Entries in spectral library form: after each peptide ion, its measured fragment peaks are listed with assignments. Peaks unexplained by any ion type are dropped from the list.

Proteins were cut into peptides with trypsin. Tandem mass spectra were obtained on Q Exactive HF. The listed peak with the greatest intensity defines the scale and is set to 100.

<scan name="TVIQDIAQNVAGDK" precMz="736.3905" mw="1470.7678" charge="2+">
<masses>129.102 130.087 147.113 173.129 186.124 200.104 201.124 214.118 242.150 243.108 244.093 262.140 300.155 314.207 319.162 357.177 372.188 390.198 413.214 428.214 442.269 489.267 539.278 557.296 570.787 586.282 603.311 714.342 731.369 785.385 802.406 915.490 1013.492 1030.518 1140.557 1141.550 1158.579 1271.660</masses>
<heights>24.4 10.8 17.4 100.0 3.7 4.1 81.6 3.7 26.3 3.4 16.9 4.8 3.4 10.3 16.9 37.4 3.6 37.4 6.0 4.7 5.8 12.3 3.8 7.4 14.0 4.5 22.9 13.6 17.8 4.3 59.0 28.6 3.9 63.7 3.5 25.1 29.5 22.4</heights>
<assignment>"y1-H2O" "y1-NH3" "y1" "a2" "internal NV-CO" "internal AQ" "b2" "internal NV" "internal IQ" "internal QN" "internal QD" "y2" "internal DIA" "b3" "y3" "internal IQD" "y4-H2O" "y4" "internal AQNV" "internal QDIA" "b4" "y5" "b5-H2O" "b5" "y11-H2O^2" "y6-NH3" "y6" "y7-NH3" "y7" "y8-NH3" "y8" "y9" "y10-NH3" "y10" "y11-H2O" "y11-NH3" "y11" "y12"</assignment>
</scan>
How sure: 99%

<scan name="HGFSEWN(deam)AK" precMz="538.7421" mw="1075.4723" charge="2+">
<masses>84.045 84.081 102.055 110.072 120.081 129.103 130.087 147.113 159.076 159.092 167.094 187.071 195.088 200.140 201.124 218.150 324.145 333.178 342.156 403.161 411.176 558.229 841.334 859.334 882.395 939.425</masses>
<heights>11.7 63.2 3.7 100.0 20.1 74.6 38.4 59.9 7.3 9.5 11.7 4.0 31.2 8.1 6.8 42.2 11.6 12.7 8.4 4.3 3.6 12.6 5.0 20.8 3.0 15.1</heights>
<assignment>"imm E-H2O" "imm K-NH3" "imm E" "imm H" "imm F" "y1-H2O" "y1-NH3" "y1" "internal N(deam)A-CO" "imm W" "a2" "internal N(deam)A" "b2" "y2-H2O" "y2-NH3" "y2" "b3-H2O" "y3" "b3" "internal SEW" "b4-H2O" "b5" "b7-H2O" "b7" "y7" "y8"</assignment>
</scan>
How sure: 99%

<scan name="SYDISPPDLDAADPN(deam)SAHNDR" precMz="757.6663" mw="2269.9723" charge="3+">
<masses>157.097 159.077 175.119 183.113 185.092 201.124 213.088 223.108 229.119 251.103 258.109 279.099 290.147 298.141 310.141 316.150 326.171 366.130 404.190 441.199 456.201 538.253 541.249 566.249 699.315 804.850 814.346 844.872 853.378 893.384 894.373 896.893 911.398 1026.419 1097.461 1168.510 1283.521 1608.674</masses>
<heights>10.2 3.7 19.6 2.7 11.5 21.8 11.9 66.8 9.9 22.2 2.4 12.8 4.0 3.6 8.9 6.6 2.7 57.1 2.6 9.7 13.6 18.1 3.9 3.5 29.9 7.1 8.4 3.8 72.1 3.3 6.4 3.5 100.0 11.4 8.1 15.4 9.1 8.1</heights>
<assignment>"internal SP-CO" "internal SA" "y1" "internal IS-H2O" "internal SP" "internal IS" "internal PD" "a2" "internal DI" "b2" "internal DAA" "internal YD" "y2" "internal DIS-H2O" "internal PPD" "internal DIS" "internal PDL" "b3" "y3" "internal PDLD" "y8^2" "a5" "y4" "b5" "y6" "y15^2" "y7" "y16-NH3^2" "y16^2" "y8-H2O" "y8-NH3" "y17^2" "y8" "y9" "y10" "y11" "y12" "y15"</assignment>
</scan>
How sure: 99%